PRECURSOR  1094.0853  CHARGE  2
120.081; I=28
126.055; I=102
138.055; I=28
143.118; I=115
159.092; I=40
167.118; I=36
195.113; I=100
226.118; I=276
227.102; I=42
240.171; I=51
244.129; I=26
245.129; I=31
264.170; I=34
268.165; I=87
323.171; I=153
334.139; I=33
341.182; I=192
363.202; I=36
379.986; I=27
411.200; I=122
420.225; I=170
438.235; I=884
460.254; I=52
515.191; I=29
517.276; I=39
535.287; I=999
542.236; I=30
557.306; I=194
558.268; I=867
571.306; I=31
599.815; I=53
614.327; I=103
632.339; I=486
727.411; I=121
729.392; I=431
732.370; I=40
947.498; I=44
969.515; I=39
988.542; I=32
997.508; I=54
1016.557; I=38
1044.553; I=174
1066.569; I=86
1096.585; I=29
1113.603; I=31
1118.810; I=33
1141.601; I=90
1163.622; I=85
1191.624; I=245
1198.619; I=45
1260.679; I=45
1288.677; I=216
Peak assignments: imm F at 120.081, a1 at 143.118, internal PP-CO at 167.118, internal PP at 195.113, y2-H2O at 226.118, y2-NH3 at 227.102, a2 at 240.171, y2 at 244.129, internal FP at 245.129, b2 at 268.165, y3-H2O at 323.171, y3 at 341.182, internal PPPA at 363.202, y4-H2O at 420.225, y4 at 438.235, internal PPPPA at 460.254, internal PPPPQ at 517.276, y5 at 535.287, internal PPPPPA at 557.306, internal PPPPPQ at 614.327, y6 at 632.339, b7 at 727.411, y7 at 729.392, b9-H2O at 969.515, a10 at 1016.557, b10 at 1044.553, a11 at 1113.603, b11 at 1141.601, b12 at 1198.619
ID: [Carbamidomethyl]-IPPPPPAPYGPGIFPPPPPQP - 0.70
Measured neutral mass: 2186.156 Da

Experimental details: Species: Homo sapiens. Sample details: material: sputum. Proteolysis was carried out with trypsin. Spectrometer: Q Exactive HF.